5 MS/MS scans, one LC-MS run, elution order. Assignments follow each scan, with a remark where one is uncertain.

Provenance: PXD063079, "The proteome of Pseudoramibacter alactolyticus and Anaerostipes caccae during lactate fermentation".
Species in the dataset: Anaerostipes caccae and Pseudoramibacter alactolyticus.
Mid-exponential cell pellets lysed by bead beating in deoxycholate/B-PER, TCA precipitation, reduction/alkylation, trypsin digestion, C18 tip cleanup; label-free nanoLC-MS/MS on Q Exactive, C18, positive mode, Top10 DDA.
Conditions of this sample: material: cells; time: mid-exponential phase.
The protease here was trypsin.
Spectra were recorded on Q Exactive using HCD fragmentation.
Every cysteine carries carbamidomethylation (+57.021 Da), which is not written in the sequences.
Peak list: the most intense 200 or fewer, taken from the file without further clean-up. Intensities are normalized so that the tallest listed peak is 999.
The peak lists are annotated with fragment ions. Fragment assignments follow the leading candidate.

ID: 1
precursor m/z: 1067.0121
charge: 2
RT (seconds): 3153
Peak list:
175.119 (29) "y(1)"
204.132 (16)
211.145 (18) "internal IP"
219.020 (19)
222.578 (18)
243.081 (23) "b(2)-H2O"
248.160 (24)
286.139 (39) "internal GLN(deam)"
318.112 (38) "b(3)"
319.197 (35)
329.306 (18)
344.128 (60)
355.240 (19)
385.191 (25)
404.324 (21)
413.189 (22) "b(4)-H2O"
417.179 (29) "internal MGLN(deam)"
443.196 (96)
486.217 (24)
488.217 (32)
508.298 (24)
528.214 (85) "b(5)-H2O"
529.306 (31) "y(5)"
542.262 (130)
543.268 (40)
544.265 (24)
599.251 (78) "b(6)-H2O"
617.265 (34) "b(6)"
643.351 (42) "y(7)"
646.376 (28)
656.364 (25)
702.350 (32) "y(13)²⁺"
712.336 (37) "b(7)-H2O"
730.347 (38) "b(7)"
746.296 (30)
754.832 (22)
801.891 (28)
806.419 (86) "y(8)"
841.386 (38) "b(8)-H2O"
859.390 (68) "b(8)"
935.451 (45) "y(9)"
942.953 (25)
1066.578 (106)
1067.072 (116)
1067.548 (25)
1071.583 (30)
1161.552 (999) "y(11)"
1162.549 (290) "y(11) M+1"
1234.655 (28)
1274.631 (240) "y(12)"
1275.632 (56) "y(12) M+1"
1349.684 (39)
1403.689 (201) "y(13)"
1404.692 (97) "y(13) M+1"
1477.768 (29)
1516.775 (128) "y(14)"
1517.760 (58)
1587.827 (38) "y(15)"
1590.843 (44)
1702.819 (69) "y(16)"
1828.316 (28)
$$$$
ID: EMGLN(deam)ALEIPEEYGGPGLSR
Est. probability: 0.99
Could also be: -
Explained intensity: 69%

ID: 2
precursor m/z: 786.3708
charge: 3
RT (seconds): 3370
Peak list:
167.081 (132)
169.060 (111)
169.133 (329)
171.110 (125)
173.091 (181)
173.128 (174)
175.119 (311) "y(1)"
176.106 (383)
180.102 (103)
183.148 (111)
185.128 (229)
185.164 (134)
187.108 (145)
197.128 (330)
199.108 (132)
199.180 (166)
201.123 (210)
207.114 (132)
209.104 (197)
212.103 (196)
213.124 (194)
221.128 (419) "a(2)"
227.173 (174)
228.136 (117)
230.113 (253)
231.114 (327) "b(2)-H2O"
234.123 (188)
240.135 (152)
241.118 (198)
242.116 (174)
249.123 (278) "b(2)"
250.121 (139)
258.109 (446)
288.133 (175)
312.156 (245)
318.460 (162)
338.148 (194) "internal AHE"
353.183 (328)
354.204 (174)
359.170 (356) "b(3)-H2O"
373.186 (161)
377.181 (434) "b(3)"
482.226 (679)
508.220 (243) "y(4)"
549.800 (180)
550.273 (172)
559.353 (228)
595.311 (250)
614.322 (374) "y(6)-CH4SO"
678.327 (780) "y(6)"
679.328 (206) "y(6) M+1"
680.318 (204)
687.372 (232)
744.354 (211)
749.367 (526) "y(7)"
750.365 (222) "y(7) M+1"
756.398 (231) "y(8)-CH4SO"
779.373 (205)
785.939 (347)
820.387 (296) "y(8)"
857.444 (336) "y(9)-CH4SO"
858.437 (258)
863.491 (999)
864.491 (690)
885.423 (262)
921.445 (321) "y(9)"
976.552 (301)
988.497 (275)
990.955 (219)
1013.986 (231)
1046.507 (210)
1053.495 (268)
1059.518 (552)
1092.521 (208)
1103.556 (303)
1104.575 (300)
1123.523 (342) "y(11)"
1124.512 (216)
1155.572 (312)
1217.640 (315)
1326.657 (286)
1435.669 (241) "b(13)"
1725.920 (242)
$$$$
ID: FTQFAMVAAHEAMTAAGLDM(ox)AR as its M+1 isotope
Est. probability: 0.90
Could also be: -
Explained intensity: 29%

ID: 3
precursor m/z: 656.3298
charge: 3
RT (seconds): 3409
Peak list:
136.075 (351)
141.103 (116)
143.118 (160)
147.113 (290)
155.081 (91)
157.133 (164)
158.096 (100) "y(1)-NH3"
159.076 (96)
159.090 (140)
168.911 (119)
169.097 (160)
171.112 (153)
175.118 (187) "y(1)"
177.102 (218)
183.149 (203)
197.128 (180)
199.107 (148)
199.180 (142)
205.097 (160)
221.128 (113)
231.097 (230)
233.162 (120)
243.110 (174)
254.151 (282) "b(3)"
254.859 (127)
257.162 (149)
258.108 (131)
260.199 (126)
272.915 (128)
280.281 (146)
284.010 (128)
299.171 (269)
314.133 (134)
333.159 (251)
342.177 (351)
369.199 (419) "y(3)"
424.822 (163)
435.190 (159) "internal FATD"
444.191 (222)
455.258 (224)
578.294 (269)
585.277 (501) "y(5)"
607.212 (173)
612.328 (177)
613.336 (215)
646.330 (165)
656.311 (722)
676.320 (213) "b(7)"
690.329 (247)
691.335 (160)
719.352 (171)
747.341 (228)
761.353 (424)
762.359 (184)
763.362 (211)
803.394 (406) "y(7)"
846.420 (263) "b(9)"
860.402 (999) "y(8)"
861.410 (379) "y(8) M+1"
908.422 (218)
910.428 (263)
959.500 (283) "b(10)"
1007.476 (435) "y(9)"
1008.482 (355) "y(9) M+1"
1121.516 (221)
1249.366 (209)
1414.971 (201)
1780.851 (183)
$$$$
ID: VGPGAM(ox)FVAIFGFATDGHR as its M+1 isotope
Est. probability: 0.65
Could also be: VGP(ox)GAMFVAIFGFATDGHR as its M+1 isotope, 0.30
The peaks do not settle the modification site.

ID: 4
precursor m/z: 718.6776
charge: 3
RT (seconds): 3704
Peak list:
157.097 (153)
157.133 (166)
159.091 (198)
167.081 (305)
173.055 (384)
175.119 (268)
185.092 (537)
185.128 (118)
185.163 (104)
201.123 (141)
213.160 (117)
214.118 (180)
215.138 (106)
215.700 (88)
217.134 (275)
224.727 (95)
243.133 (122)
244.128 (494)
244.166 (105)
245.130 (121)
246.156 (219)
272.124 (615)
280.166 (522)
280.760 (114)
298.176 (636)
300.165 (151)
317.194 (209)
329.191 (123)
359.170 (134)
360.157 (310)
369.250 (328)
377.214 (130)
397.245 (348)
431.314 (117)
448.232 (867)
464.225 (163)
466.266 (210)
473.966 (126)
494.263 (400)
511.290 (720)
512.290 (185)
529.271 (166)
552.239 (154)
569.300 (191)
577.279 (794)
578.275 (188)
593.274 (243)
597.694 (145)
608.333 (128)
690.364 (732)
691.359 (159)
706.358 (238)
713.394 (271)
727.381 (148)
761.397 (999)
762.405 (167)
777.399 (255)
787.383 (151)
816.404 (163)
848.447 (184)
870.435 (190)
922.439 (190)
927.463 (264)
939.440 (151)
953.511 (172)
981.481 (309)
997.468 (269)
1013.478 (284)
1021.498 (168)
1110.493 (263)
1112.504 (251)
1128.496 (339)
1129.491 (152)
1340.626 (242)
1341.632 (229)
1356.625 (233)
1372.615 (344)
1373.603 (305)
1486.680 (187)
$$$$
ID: none found

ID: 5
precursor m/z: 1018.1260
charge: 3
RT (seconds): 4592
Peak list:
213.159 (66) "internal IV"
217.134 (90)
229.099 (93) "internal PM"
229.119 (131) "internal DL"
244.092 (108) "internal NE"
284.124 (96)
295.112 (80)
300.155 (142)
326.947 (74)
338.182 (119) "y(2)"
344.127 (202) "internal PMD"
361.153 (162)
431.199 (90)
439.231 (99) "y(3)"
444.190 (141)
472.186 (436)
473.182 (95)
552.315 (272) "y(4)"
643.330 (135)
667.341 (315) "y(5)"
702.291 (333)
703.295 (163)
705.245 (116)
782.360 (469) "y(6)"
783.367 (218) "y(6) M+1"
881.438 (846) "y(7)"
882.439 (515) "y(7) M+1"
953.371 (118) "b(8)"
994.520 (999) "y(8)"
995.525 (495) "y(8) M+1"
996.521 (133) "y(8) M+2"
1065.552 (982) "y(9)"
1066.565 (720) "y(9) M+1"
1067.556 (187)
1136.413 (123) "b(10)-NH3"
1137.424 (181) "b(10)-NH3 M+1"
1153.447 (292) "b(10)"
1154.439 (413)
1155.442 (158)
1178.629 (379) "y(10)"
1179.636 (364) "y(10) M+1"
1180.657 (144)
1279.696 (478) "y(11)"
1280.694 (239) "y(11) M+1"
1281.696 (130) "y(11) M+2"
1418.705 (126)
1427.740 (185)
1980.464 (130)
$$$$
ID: AVYDNM(ox)NEAEPMDQ(deam)FTLAIVDDLTYR as its M+1 isotope
Est. probability: 0.35
Could also be: AVYDNM(ox)NEAEPMDQFTLAIVDDLTYR as its M+2 isotope, 0.20; AVYDNM(ox)N(deam)EAEPMDQFTLAIVDDLTYR as its M+1 isotope, 0.20; AVYDN(deam)M(ox)NEAEPMDQFTLAIVDDLTYR as its M+1 isotope, 0.15
The extra dalton could be deamidation or an isotope peak.